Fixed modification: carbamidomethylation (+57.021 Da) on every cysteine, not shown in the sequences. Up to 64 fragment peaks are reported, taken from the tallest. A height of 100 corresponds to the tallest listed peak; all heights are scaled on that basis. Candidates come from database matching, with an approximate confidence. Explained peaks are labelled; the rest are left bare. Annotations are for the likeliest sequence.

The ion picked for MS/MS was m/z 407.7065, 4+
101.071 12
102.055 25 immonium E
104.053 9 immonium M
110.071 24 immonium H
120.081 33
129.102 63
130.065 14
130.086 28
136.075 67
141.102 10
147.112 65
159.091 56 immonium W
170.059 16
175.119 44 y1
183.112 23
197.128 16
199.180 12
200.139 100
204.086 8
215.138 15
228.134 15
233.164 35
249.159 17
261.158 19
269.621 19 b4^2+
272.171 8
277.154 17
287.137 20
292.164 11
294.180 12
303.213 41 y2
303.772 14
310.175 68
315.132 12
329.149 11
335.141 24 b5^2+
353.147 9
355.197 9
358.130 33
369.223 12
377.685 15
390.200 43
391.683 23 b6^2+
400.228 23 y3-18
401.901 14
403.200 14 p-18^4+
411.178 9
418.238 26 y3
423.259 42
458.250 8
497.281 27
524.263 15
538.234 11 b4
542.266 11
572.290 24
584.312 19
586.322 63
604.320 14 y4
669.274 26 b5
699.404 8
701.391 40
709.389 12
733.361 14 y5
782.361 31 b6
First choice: HRDEMLLEWDKR (0.99)
Formula: C70H110N22O21S; Precursor mass error: +2.0 ppm; Share of listed intensity explained: 27%; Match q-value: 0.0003; Residues the ladder does not order: H1-E4

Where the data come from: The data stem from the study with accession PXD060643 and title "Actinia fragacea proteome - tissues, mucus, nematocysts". The sample derives from Actinia fragacea. The sample: extract: SDT buffer protein extract, trypsin digest. Peptides were generated by digestion with trypsin. MS/MS acquired on Q Exactive HF.